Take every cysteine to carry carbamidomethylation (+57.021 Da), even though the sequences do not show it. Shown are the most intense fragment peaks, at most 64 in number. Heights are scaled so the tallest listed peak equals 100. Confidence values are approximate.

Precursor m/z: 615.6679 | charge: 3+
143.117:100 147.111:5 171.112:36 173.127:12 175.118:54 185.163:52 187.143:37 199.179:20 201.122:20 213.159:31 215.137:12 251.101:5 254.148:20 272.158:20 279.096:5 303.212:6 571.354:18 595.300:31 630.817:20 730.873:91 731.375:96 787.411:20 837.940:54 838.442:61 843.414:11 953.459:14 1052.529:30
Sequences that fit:
- GITISIAHVEYQTEKR	confident, 99%
Elemental formula: C81H133N23O26 | Calculated monoisotopic mass: 1843.9792 Da | Intensity explained: 83% | Backbone bonds with an ion: 9 of 15 | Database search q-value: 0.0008 | Precursor neutral mass: 1843.982 Da | Residues the ladder does not order: G1-I2, S5-I6, E10-E14
Ions assigned:
143.117 100 a2
147.111 5 ?
171.112 36 b2
173.127 12 internal IS-CO
175.118 54 y1
185.163 52 ?
187.143 37 internal IT-CO
199.179 20 ?
201.122 20 internal IS
213.159 31 ?
215.137 12 internal IT
251.101 5 ?
254.148 20 b3-H2O
272.158 20 b3
279.096 5 ?
303.212 6 y2
571.354 18 ?
595.300 31 y9++
630.817 20 y10++
730.873 91 y12++
731.375 96 y12++ 13C
787.411 20 y13++
837.940 54 y14++
838.442 61 y14++ 13C
843.414 11 ?
953.459 14 y7
1052.529 30 y8

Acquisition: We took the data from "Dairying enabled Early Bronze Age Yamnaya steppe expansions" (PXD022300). The protease used was trypsin. Note that the instrument was Q Exactive HF.